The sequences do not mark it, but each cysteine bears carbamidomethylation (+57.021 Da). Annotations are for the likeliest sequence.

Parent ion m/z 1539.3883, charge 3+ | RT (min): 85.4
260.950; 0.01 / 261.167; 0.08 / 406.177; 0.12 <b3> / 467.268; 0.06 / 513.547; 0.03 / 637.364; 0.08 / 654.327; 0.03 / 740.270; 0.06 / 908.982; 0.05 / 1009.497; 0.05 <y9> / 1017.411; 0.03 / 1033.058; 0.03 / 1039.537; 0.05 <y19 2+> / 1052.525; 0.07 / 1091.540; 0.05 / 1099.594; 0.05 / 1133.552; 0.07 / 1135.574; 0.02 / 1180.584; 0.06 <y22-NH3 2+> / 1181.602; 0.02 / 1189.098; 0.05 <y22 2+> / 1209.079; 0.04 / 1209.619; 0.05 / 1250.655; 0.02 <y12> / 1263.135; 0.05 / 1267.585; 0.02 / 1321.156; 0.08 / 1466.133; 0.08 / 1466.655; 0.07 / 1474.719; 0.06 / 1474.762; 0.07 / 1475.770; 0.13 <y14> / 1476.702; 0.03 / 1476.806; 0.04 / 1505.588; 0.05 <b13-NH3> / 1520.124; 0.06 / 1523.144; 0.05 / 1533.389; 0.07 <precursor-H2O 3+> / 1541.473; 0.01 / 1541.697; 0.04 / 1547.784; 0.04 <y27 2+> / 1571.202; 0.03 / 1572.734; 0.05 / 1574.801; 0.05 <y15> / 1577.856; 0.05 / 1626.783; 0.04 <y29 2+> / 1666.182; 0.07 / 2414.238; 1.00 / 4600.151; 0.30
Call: NYQYGDQFNYAGTFFYLFNANDFQIVPQAGLAGEVYQTNK (low, 60%)

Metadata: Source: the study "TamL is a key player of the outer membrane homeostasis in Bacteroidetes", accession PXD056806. The analysed material came from Flavobacterium johnsoniae. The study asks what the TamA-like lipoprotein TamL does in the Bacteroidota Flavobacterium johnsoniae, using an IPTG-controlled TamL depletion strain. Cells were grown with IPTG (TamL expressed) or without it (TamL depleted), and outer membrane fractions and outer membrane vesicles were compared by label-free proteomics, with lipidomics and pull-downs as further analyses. Protease used: trypsin. Source instrument: timsTOF Pro.